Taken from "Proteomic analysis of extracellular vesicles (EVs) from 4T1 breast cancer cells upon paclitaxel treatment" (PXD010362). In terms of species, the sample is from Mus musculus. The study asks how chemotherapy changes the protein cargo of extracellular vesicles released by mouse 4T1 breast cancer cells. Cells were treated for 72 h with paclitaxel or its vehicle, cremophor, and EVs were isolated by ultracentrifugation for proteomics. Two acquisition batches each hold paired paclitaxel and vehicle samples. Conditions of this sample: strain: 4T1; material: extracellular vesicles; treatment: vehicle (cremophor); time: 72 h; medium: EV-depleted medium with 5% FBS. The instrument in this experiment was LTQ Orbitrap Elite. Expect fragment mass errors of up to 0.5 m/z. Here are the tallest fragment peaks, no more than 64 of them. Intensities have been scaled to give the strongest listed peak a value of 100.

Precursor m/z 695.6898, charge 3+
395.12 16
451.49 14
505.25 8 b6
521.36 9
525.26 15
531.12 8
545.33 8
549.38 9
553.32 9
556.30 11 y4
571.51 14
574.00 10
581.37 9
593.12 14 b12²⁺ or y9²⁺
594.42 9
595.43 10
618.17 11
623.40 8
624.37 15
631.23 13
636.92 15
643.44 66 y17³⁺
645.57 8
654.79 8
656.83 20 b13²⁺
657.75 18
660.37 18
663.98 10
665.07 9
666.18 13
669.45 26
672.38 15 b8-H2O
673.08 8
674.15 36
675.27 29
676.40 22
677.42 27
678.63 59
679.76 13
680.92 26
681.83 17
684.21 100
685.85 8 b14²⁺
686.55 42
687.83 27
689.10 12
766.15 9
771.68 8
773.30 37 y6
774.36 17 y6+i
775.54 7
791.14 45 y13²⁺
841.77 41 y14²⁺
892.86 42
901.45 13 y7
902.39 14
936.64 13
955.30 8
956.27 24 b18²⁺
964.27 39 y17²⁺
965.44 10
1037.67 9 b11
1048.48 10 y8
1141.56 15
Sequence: GTGSTTGKPLHFKGC(+57.02)PFHR (0.99)
Monoisotopic mass: 2084.0374 Da
Precursor mass error: +4.9 ppm
Matched intensity: 31%
Bonds covered: 9 of 18
Protein match: Peptidyl-prolyl cis-trans isomerase D (Ppid, Q9CR16)
Location: 57-75
Taxon: Mus musculus
Precursor neutral mass: 2084.048 Da
Order taken from the database: G1-T2, G3-T5, G7-H11, P16-H18